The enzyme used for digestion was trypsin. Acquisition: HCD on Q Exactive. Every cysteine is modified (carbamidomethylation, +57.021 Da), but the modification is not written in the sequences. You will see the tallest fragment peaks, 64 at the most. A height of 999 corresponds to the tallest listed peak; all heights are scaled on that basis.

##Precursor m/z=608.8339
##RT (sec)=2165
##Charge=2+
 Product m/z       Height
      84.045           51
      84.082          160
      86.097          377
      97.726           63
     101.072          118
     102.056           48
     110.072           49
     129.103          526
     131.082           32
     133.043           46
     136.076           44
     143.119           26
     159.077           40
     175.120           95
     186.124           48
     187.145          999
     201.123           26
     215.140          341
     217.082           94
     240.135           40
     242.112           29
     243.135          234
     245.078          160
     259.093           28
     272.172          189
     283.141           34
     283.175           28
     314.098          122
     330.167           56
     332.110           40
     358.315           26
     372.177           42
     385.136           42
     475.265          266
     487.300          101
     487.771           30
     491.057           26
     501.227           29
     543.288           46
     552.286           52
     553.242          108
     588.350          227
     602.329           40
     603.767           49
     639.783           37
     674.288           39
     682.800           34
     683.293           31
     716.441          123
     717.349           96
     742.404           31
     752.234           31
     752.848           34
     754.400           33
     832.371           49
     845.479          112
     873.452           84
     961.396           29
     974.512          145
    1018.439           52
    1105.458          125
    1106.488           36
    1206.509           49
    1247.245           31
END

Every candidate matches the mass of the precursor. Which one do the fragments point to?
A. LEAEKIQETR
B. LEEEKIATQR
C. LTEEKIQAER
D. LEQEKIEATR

B, sequence LEEEKIATQR. For the b and y ions, the match counts are 5 for A, 12 for B, 3 for C and 5 for D.

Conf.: 99%
Peak annotations:
- 175.120: y(1)
- 475.265: y(4)
- 588.350: y(5)
- 716.441: y(6)
- 845.479: y(7)
- 974.512: y(8)
- 487.771: y(8) 2+
- 552.286: y(9) 2+
- 243.135: b(2)
- 372.177: b(3)
- 501.227: b(4)
- 742.404: b(6)
- 543.288: y(9)-H2O 2+
- 215.140: a(2)
- 84.045: imm(E-H2O)
- 84.082: imm(K-NH3)
- 86.097: imm(L/I)
- 101.072: imm(Q)
- 102.056: imm(E)